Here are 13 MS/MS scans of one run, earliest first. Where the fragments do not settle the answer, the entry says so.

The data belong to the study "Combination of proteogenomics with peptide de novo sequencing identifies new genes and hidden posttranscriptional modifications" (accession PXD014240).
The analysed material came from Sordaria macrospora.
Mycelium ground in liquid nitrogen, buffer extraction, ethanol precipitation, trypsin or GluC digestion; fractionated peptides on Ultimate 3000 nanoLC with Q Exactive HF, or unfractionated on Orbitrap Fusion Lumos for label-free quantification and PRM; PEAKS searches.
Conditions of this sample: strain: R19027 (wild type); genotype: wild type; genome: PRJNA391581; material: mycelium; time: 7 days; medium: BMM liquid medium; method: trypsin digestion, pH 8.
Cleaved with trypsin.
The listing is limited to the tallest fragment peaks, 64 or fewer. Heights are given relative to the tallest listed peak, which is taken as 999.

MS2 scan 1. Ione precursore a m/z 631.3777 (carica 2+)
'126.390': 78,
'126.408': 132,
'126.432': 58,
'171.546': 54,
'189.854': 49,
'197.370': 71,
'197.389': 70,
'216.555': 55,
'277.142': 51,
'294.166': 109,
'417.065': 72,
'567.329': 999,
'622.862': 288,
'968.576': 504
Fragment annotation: 968.576 [y8]; 294.166 [b2]; 277.142 [b2-NH3]; 622.862 [prec-NH3(2+)]
Peptide call: HRPVRQELVK
P(correct): 60%

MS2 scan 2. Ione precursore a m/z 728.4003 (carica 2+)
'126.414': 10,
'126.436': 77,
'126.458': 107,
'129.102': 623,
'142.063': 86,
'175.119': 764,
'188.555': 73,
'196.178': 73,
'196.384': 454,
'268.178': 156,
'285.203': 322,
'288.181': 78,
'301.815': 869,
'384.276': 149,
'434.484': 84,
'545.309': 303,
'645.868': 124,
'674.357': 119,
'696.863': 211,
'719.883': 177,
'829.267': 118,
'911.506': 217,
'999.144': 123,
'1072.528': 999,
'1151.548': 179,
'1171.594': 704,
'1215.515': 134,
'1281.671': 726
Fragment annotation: 175.119 [y1]; 545.309 [y4]; 674.357 [y5]; 1072.528 [y9]; 1171.594 [y10]; 285.203 [b2]; 384.276 [b3]; 911.506 [b8]; 1281.671 [b11]; 268.178 [b2-NH3]; 719.883 [prec-NH3(2+)]
Peptide call: KRVPTAEEQLER
P(correct): 90%
Modified residues: none; Bonds covered: 5 of 11; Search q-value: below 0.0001; Protein's organism: Sordaria macrospora

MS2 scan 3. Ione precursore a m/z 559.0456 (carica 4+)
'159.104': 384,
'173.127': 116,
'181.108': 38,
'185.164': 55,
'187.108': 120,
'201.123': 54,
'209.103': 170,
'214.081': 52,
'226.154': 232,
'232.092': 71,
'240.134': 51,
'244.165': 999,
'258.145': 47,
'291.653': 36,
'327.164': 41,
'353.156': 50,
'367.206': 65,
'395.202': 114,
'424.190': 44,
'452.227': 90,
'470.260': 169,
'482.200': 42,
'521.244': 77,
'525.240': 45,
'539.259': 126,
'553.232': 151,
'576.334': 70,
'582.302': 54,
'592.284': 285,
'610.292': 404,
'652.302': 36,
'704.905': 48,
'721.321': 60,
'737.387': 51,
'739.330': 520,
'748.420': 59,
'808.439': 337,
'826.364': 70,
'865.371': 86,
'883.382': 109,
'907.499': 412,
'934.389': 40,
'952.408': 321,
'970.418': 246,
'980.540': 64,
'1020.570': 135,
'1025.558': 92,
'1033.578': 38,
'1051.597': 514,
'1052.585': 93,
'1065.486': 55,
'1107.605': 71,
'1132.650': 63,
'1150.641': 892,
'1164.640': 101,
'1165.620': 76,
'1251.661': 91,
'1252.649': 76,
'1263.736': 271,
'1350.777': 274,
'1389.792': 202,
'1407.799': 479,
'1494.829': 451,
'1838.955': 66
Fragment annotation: 244.165 [y2]; 470.260 [y4]; 980.540 [y8]; 1051.597 [y9]; 1150.641 [y10]; 1263.736 [y11]; 1350.777 [y12]; 1407.799 [y13]; 1494.829 [y14]; 1838.955 [y18]; 187.108 [b2]; 258.145 [b3]; 395.202 [b4]; 452.227 [b5]; 539.259 [b6]; 610.292 [b7]; 739.330 [b8]; 826.364 [b9]; 883.382 [b10]; 970.418 [b11]; 226.154 [y2-H2O]; 1033.578 [y9-H2O]; 1132.650 [y10-H2O]; 1389.792 [y13-H2O]; 240.134 [b3-H2O]; 521.244 [b6-H2O]; 592.284 [b7-H2O]; 721.321 [b8-H2O]; 865.371 [b10-H2O]; 952.408 [b11-H2O]; 1065.486 [b12-H2O]; 367.206 [a4]; 582.302 [a7]; 173.127 [int. SL-CO]; 181.108 [int. AH-CO]; 201.123 [int. SL]; 209.103 [int. AH]; 214.081 [int. SGS-H2O]; 232.092 [int. SGS]; 353.156 [int. AHGS]
Peptide call: SVAHGSAESGSLVAERPKPEPK
P(correct): 99%
Modified residues: none; Bonds covered: 15 of 21; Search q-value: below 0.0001; Protein's organism: Sordaria macrospora

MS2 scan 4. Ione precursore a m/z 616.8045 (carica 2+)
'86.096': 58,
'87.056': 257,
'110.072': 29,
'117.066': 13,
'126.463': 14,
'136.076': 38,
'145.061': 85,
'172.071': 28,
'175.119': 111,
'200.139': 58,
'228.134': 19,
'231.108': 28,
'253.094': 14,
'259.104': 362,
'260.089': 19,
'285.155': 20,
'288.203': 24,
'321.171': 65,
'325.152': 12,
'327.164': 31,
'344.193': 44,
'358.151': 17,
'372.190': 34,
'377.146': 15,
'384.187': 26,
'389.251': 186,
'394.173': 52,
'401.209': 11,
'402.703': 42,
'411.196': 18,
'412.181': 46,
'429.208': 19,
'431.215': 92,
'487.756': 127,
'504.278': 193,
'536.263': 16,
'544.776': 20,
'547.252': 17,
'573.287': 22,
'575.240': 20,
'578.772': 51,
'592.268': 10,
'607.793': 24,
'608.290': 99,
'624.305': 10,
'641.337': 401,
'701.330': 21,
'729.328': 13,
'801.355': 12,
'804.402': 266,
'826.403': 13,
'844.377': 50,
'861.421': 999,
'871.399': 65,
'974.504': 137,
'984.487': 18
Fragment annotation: 175.119 [y1]; 288.203 [y2]; 389.251 [y3]; 504.278 [y4]; 641.337 [y5]; 321.171 [y5(2+)]; 804.402 [y6]; 402.703 [y6(2+)]; 861.421 [y7]; 431.215 [y7(2+)]; 974.504 [y8]; 487.756 [y8(2+)]; 544.776 [y9(2+)]; 573.287 [y10(2+)]; 145.061 [b2]; 259.104 [b3]; 372.190 [b4]; 429.208 [b5]; 592.268 [b6]; 729.328 [b7]; 624.305 [y5-NH3]; 536.263 [y9-NH3(2+)]; 411.196 [b5-H2O]; 412.181 [b5-NH3]; 575.240 [b6-NH3]; 117.066 [a2]; 231.108 [a3]; 344.193 [a4]; 607.793 [prec-H2O(2+)]; 608.290 [prec-NH3(2+)]; 172.071 [int. GN]; 200.139 [int. NL-CO]; 228.134 [int. NL]; 253.094 [int. HD]; 285.155 [int. GNL]; 358.151 [int. GYH]; 86.096 [immonium L/I]; 87.056 [immonium N]; 110.072 [immonium H]; 136.076 [immonium Y]
Peptide call: SGNLGYHDTLR
P(correct): 99%
Modified residues: none; Bonds covered: 10 of 10; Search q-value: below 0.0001; Protein's organism: Sordaria macrospora

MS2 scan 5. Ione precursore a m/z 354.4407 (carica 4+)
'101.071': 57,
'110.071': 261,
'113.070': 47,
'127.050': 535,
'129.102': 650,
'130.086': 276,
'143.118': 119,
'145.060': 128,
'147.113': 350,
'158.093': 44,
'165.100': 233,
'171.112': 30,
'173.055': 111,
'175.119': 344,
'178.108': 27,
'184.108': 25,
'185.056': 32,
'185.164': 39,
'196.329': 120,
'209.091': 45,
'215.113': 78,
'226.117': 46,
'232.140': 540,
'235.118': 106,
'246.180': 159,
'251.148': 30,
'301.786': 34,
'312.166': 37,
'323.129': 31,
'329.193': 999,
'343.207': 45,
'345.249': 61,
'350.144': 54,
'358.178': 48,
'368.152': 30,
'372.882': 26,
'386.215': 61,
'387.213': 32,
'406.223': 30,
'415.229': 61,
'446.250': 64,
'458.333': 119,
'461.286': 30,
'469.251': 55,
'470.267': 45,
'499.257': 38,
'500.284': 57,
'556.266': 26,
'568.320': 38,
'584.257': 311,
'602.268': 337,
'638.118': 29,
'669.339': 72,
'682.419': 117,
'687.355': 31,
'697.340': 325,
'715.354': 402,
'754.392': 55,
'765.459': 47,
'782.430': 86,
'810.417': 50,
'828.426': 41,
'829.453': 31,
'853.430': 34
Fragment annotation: 147.113 [y1]; 246.180 [y2]; 345.249 [y3]; 458.333 [y4]; 682.419 [y6]; 829.453 [y7]; 415.229 [y7(2+)]; 500.284 [y9(2+)]; 173.055 [b2]; 129.102 [y1-H2O]; 130.086 [y1-NH3]; 765.459 [y7-CH4SO]; 406.223 [y7-H2O(2+)]; 145.060 [a2]; 110.071 [immonium H]
Peptide call: GDDKGLM[+15.9949]SHLVVK
P(correct): 99%
Modified residues: oxidation on M7; Bonds covered: 8 of 12; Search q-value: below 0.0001; Protein's organism: Sordaria macrospora

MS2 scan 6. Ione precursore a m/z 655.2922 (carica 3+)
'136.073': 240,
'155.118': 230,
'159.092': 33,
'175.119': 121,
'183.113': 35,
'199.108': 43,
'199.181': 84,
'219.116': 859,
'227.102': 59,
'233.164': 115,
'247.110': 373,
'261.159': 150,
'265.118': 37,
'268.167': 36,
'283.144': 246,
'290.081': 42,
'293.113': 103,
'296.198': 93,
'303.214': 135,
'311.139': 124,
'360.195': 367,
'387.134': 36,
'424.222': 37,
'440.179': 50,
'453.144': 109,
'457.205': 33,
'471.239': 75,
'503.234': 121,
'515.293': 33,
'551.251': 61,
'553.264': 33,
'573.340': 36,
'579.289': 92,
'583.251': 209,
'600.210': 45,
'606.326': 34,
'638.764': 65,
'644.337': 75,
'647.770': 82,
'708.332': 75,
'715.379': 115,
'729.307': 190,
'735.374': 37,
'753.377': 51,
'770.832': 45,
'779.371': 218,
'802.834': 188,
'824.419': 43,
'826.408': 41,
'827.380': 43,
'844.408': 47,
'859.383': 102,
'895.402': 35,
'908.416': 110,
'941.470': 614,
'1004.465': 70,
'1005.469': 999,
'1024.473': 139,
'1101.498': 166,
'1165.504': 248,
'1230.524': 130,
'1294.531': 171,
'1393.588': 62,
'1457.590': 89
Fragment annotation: 175.119 [y1]; 303.214 [y2]; 579.289 [y4]; 708.332 [y5]; 779.371 [y6]; 908.416 [y7]; 1005.469 [y8]; 503.234 [y8(2+)]; 1165.504 [y9]; 583.251 [y9(2+)]; 1294.531 [y10]; 647.770 [y10(2+)]; 1457.590 [y11]; 729.307 [y11(2+)]; 802.834 [y12(2+)]; 859.383 [y13(2+)]; 247.110 [b2]; 360.195 [b3]; 515.293 [y4-CH4SO]; 644.337 [y5-CH4SO]; 941.470 [y8-CH4SO]; 471.239 [y8-CH4SO(2+)]; 1101.498 [y9-CH4SO]; 551.251 [y9-CH4SO(2+)]; 638.764 [y10-H2O(2+)]; 827.380 [y13-CH4SO(2+)]; 183.113 [b2-CH4SO]; 296.198 [b3-CH4SO]; 606.326 [b5-CH4SO]; 735.374 [b6-CH4SO]; 895.402 [b7-CH4SO]; 219.116 [a2]; 199.108 [int. PE-CO]; 227.102 [int. PE]; 233.164 [int. LF-CO]; 261.159 [int. LF]; 265.118 [int. YE-CO]; 283.144 [int. FY-CO]; 290.081 [int. EC[+57.0215]]; 293.113 [int. YE]; 311.139 [int. FY]; 387.134 [int. EC[+57.0215]P]; 424.222 [int. LFY]; 440.179 [int. FYE]; 453.144 [int. YEC[+57.0215]]; 553.264 [int. LFYE]; 600.210 [int. FYEC[+57.0215]]; 136.073 [immonium Y]
Peptide call: M[+15.9949]VLFYEC[+57.0215]PEAEM[+15.9949]EKR
P(correct): 99%
Modified residues: oxidation on M1, carbamidomethylation on C7 and oxidation on M12; Bonds covered: 12 of 14; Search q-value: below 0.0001; Protein's organism: Sordaria macrospora

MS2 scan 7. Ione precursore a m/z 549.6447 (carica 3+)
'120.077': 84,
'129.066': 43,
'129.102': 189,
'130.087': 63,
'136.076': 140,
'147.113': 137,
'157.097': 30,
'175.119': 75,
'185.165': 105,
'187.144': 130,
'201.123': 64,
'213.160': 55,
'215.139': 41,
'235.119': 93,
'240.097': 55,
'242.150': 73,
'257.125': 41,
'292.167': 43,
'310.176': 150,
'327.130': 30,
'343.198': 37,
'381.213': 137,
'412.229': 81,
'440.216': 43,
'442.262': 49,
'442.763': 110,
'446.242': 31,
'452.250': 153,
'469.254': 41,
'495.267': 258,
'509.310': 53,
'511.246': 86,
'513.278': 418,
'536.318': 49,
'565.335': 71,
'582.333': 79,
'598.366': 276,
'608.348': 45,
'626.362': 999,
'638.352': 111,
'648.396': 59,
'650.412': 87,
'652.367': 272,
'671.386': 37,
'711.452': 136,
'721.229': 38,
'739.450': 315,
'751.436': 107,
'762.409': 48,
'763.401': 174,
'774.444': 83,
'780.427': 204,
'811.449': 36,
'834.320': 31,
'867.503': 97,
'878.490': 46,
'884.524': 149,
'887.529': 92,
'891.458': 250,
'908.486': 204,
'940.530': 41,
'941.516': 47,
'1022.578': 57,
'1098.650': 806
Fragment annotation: 147.113 [y1]; 310.176 [y2]; 381.213 [y3]; 452.250 [y4]; 565.335 [y5]; 652.367 [y6]; 780.427 [y7]; 908.486 [y8]; 412.229 [b4]; 513.278 [b5]; 626.362 [b6]; 739.450 [b7]; 867.503 [b8]; 129.102 [y1-H2O]; 130.087 [y1-NH3]; 292.167 [y2-H2O]; 762.409 [y7-H2O]; 763.401 [y7-NH3]; 891.458 [y8-NH3]; 495.267 [b5-H2O]; 608.348 [b6-H2O]; 598.366 [a6]; 711.452 [a7]; 187.144 [int. TL-CO]; 201.123 [int. SL]; 215.139 [int. TL]; 242.150 [int. LQ]; 257.125 [int. QQ]; 343.198 [int. SLAA]; 136.076 [immonium Y]
Peptide call: RSPATLLQQSLAAYK
P(correct): 99%
Modified residues: none; Bonds covered: 11 of 14; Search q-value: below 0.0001; Protein's organism: Sordaria macrospora

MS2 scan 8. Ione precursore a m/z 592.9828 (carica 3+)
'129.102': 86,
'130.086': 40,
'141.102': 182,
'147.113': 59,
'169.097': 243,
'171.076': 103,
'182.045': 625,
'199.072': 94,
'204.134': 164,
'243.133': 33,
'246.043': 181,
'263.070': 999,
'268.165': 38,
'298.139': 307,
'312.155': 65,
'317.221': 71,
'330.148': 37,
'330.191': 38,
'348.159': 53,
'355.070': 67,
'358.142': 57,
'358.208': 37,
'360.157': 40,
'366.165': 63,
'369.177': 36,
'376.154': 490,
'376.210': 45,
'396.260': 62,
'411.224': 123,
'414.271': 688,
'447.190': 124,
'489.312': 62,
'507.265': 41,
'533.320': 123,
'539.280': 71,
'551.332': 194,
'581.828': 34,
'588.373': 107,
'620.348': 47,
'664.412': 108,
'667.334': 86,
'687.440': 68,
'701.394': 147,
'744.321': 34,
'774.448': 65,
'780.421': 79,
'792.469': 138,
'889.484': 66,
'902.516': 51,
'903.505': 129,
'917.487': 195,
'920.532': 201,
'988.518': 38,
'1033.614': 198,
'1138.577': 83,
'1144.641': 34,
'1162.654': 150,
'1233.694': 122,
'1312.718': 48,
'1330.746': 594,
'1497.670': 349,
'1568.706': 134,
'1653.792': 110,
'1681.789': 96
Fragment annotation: 147.113 [y1]; 204.134 [y2]; 317.221 [y3]; 414.271 [y4]; 551.332 [y5]; 664.412 [y6]; 792.469 [y7]; 920.532 [y8]; 1033.614 [y9]; 1162.654 [y10]; 581.828 [y10(2+)]; 1233.694 [y11]; 1330.746 [y12]; 701.394 [y13(2+)]; 263.070 [b2]; 376.154 [b3]; 447.190 [b4]; 744.321 [b7]; 129.102 [y1-H2O]; 130.086 [y1-NH3]; 396.260 [y4-H2O]; 903.505 [y8-NH3]; 1144.641 [y10-H2O]; 199.072 [b2-CH4SO]; 312.155 [b3-CH4SO]; 358.142 [b3-H2O]; 348.159 [a3]; 141.102 [int. AP-CO]; 169.097 [int. AP]; 243.133 [int. EL]; 268.165 [int. PLG]; 298.139 [int. PAE]; 369.177 [int. APAE]; 411.224 [int. PAEL]; 507.265 [int. QQIH]; 539.280 [int. PAELQ]
Peptide call: DM[+15.9949]LAPAELQQIHPLGK
P(correct): 99%
Modified residues: oxidation on M2; Bonds covered: 14 of 15; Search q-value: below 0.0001; Protein's organism: Sordaria macrospora

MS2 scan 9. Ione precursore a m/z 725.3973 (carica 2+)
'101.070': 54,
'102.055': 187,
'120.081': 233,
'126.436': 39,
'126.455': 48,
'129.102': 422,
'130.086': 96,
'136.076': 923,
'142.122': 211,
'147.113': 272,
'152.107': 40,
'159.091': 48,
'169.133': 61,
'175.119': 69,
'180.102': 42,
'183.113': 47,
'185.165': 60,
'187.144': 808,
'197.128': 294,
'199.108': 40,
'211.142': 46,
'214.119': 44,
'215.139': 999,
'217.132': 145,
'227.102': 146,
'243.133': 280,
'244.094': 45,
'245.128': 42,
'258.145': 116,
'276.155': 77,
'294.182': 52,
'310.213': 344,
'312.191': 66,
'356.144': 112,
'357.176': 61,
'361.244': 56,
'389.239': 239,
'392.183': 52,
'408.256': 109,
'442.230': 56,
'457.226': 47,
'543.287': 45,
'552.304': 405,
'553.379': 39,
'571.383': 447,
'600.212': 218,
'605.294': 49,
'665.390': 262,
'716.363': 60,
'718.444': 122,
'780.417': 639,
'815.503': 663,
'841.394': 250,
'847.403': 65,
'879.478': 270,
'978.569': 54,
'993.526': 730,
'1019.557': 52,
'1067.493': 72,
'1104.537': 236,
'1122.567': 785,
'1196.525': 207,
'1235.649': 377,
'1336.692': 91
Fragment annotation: 147.113 [y1]; 276.155 [y2]; 389.239 [y3]; 552.304 [y4]; 665.390 [y5]; 780.417 [y6]; 879.478 [y7]; 993.526 [y8]; 1122.567 [y9]; 1235.649 [y10]; 1336.692 [y11]; 215.139 [b2]; 129.102 [y1-H2O]; 130.086 [y1-NH3]; 258.145 [y2-H2O]; 197.128 [b2-H2O]; 310.213 [b3-H2O]; 187.144 [a2]; 214.119 [int. NV]; 243.133 [int. IE]; 244.094 [int. EN]; 357.176 [int. IEN]; 392.183 [int. DIY]; 442.230 [int. NVDI]; 102.055 [immonium E]; 136.076 [immonium Y]
Peptide call: LTIENVDIYLEK
P(correct): 99%
Modified residues: none; Bonds covered: 11 of 11; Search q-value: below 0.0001; Protein's organism: Sordaria macrospora

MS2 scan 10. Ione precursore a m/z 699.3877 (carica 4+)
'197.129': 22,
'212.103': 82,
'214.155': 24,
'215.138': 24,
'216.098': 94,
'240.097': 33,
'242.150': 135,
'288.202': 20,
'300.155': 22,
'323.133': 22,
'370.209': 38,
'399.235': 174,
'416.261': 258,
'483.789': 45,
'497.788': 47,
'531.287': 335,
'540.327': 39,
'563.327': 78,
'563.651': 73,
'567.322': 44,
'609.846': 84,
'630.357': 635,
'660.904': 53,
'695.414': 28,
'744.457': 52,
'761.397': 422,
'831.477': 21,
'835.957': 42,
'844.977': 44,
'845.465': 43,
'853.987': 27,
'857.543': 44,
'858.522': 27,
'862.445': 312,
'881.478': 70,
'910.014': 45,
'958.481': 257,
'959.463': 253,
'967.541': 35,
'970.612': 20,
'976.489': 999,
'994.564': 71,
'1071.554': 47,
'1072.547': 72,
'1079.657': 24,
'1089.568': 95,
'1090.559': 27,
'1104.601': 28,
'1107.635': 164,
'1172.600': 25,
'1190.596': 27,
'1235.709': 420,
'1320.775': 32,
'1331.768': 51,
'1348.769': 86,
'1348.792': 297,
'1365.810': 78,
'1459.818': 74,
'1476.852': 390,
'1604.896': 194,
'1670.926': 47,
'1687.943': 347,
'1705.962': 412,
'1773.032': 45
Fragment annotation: 288.202 [y2]; 416.261 [y3]; 531.287 [y4]; 630.357 [y5]; 761.397 [y6]; 862.445 [y7]; 976.489 [y8]; 1089.568 [y9]; 399.235 [b3]; 567.322 [b5]; 695.414 [b6]; 881.478 [b8]; 994.564 [b9]; 497.788 [b9(2+)]; 1107.635 [b10]; 1235.709 [b11]; 1348.792 [b12]; 1476.852 [b13]; 1604.896 [b14]; 1705.962 [b15]; 910.014 [b16(2+)]; 958.481 [y8-H2O]; 959.463 [y8-NH3]; 1071.554 [y9-H2O]; 1072.547 [y9-NH3]; 1172.600 [y10-H2O]; 609.846 [b11-NH3(2+)]; 1331.768 [b12-NH3]; 1459.818 [b13-NH3]; 1687.943 [b15-H2O]; 844.977 [b15-NH3(2+)]; 215.138 [a2]; 1079.657 [a10]; 214.155 [int. LQ-CO]; 216.098 [int. NT]; 242.150 [int. LQ]; 300.155 [int. GEI]; 370.209 [int. QLQ]
Peptide call: IERPAKGEILQLQQTINTMVDQLR
P(correct): 99%
Modified residues: none; Bonds covered: 18 of 23; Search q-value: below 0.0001

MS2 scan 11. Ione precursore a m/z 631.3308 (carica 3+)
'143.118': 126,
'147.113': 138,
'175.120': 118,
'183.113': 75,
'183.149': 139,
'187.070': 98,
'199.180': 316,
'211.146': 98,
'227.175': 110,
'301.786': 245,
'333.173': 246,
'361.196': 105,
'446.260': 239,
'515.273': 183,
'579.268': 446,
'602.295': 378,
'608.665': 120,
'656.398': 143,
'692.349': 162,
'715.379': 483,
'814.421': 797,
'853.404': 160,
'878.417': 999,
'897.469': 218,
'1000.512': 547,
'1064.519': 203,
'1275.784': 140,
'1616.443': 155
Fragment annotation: 175.120 [y1]; 361.196 [y2]; 579.268 [y4]; 692.349 [y5]; 878.417 [y7]; 1064.519 [y9]; 602.295 [b6]; 715.379 [b7]; 515.273 [y4-CH4SO]; 814.421 [y7-CH4SO]; 1000.512 [y9-CH4SO]; 183.113 [b2-CH4SO]; 187.070 [int. GE]; 199.180 [int. IL-CO]; 227.175 [int. IL]
Peptide call: VM[+15.9949]GIGQILSVGELAM[+15.9949]WR
P(correct): 99%
Modified residues: oxidation on M2 and oxidation on M15; Bonds covered: 8 of 16; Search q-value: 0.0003; Protein's organism: Sordaria macrospora

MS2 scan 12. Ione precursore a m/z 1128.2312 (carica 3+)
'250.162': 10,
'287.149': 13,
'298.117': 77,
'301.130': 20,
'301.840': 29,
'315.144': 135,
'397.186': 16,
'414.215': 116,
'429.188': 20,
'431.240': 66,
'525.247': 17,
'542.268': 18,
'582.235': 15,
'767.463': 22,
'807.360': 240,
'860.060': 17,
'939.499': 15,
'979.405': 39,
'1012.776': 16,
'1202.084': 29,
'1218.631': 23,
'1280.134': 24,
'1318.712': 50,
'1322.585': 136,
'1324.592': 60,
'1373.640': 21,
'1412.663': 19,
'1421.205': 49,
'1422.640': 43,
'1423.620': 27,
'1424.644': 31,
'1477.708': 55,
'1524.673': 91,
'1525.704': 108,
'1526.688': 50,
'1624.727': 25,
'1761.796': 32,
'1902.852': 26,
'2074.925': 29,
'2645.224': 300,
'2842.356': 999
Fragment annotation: 807.360 [y7]; 979.405 [y9]; 1322.585 [y12]; 1423.620 [y13]; 1524.673 [y14]; 1902.852 [y18]; 2074.925 [y20]; 2645.224 [y26]; 1421.205 [y28(2+)]; 414.215 [b3]; 542.268 [b4]; 1412.663 [y28-NH3(2+)]; 397.186 [b3-NH3]; 525.247 [b4-NH3]; 1280.134 [b25-NH3(2+)]; 429.188 [int. NWQ]
Peptide call: LNWQPVSGVTLIGDAAHVTTPFVGDGVNC[+57.0215]AMR
P(correct): 90%
Modified residues: carbamidomethylation on C29; Bonds covered: 10 of 31; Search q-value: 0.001; Protein's organism: Sordaria macrospora

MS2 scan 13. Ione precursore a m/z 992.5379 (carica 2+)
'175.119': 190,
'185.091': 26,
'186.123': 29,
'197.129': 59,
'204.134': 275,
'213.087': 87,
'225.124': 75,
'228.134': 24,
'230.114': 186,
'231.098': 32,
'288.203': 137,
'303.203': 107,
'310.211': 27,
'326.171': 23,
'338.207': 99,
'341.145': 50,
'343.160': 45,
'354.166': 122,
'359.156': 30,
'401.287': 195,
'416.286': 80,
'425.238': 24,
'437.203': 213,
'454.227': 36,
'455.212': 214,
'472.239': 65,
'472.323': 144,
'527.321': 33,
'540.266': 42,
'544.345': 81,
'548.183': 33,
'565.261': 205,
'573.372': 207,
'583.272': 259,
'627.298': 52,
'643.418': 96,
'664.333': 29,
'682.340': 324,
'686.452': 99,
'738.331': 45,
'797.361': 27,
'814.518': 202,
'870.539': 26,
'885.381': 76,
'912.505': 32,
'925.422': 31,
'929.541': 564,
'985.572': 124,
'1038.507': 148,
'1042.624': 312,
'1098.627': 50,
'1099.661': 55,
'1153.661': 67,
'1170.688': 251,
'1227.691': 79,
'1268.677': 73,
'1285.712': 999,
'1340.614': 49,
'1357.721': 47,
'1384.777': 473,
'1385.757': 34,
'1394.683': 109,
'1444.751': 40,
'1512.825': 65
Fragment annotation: 175.119 [y1]; 288.203 [y2]; 401.287 [y3]; 472.323 [y4]; 573.372 [y5]; 686.452 [y6]; 814.518 [y7]; 929.541 [y8]; 1042.624 [y9]; 1170.688 [y10]; 1285.712 [y11]; 1384.777 [y12]; 1512.825 [y13]; 472.239 [b4]; 1153.661 [y10-NH3]; 1268.677 [y11-NH3]; 225.124 [b2-NH3]; 354.166 [b3-NH3]; 454.227 [b4-H2O]; 455.212 [b4-NH3]; 583.272 [b5-NH3]; 682.340 [b6-NH3]; 797.361 [b7-NH3]; 925.422 [b8-NH3]; 1038.507 [b9-NH3]; 1394.683 [b12-NH3]; 213.087 [int. ET-H2O]; 228.134 [int. QV]; 230.114 [int. TQ]; 231.098 [int. ET]; 341.145 [int. ETQ-H2O]; 343.160 [int. QVD]; 359.156 [int. ETQ]
Peptide call: QLETQVDQIDQLTALIR
P(correct): 99%
Modified residues: none; Bonds covered: 13 of 16; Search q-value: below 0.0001; Protein's organism: Sordaria macrospora